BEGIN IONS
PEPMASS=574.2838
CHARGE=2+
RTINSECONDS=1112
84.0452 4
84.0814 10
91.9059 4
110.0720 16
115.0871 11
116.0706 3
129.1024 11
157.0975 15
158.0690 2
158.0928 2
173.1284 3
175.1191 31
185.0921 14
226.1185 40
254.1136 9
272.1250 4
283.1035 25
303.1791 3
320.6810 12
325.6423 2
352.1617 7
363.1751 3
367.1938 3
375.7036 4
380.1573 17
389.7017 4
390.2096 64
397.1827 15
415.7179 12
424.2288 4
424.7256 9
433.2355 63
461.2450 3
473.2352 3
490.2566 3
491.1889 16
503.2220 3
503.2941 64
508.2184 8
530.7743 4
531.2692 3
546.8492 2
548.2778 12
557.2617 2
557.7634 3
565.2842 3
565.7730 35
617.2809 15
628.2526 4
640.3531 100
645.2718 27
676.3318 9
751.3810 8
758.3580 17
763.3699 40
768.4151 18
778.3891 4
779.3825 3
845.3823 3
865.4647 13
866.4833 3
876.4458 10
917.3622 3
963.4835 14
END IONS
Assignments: 175.1191 is y1; 303.1791 is y2; 390.2096 is y3; 503.2941 is y4; 640.3531 is y5; 320.6810 is y5++; 768.4151 is y6; 865.4647 is y7; 433.2355 is y7++; 490.2566 is y8++; 283.1035 is b3; 380.1573 is b4; 508.2184 is b5; 645.2718 is b6; 758.3580 is b7; 845.3823 is b8; 158.0928 is y1-NH3; 751.3810 is y6-NH3; 375.7036 is y6-H2O++; 424.2288 is y7-H2O++; 424.7256 is y7-NH3++; 491.1889 is b5-NH3; 628.2526 is b6-NH3; 84.0452 is a1; 352.1617 is a4; 617.2809 is a6; 565.2842 is p-H2O++; 565.7730 is p-NH3++; 226.1185 is internal PQ; 363.1751 is internal PQH; 397.1827 is internal GNPQ; 110.0720 is imm H
Candidates:
1. [-17.0265]-QGNPQHLSQR (99%)
Mods: cyclisation to pyroglutamate on the N-terminus | Chemical formula: C47H74N18O16 | Monoisotopic mass: 1146.5530 Da | Mass error: +0.0 ppm | Share of listed intensity explained: 74% | Protein match: B-cell lymphoma/leukemia 11B (BCL11B, Q9C0K0) | Position in protein: 6-15 | Organism: Homo sapiens | Measured neutral mass: 1146.553 Da | Residues whose order the peaks leave open: Q1-G2

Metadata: The sample derives from Homo sapiens. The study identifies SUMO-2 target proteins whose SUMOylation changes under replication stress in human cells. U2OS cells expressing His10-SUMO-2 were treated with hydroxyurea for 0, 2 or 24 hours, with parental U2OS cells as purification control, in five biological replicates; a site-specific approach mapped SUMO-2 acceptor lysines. The sample: strain: U2OS; treatment: hydroxyurea; time: 2 h; extract: His10-SUMO-2 conjugate purification (denaturing). Proteins were digested with trypsin. Spectra were acquired by HCD fragmentation.